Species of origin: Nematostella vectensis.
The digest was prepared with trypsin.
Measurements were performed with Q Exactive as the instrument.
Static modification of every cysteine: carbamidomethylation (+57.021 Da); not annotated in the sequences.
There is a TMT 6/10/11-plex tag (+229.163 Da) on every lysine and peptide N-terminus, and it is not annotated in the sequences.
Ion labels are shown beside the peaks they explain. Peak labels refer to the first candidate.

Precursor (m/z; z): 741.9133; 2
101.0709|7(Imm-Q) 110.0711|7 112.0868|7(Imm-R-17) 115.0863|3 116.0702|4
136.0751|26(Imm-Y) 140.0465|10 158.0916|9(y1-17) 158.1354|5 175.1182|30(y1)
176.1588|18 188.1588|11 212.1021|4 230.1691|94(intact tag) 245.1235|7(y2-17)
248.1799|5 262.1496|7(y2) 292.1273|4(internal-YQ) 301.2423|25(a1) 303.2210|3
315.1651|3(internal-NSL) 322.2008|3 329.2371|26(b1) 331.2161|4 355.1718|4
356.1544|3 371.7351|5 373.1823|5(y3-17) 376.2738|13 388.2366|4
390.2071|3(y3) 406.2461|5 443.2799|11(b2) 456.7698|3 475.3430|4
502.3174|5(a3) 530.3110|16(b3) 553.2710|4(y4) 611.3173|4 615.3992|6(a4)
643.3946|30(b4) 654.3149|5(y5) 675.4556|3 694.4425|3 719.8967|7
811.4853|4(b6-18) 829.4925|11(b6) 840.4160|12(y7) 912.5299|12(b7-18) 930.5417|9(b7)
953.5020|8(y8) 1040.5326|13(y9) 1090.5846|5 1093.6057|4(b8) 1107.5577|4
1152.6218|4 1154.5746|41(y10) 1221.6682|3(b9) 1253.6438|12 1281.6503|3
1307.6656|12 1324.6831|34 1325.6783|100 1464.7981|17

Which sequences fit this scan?
#1 VNSLVSTYQSR: fairly high, 90%

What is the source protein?
Caspase-3 (NEMVEDRAFT_v1g234845, A7S364), residues 349 to 359.

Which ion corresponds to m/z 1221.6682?
The identity of the m/z 1221.6682 peak is b9: the first 9 residues (VNSLVSTYQ), charge 1+.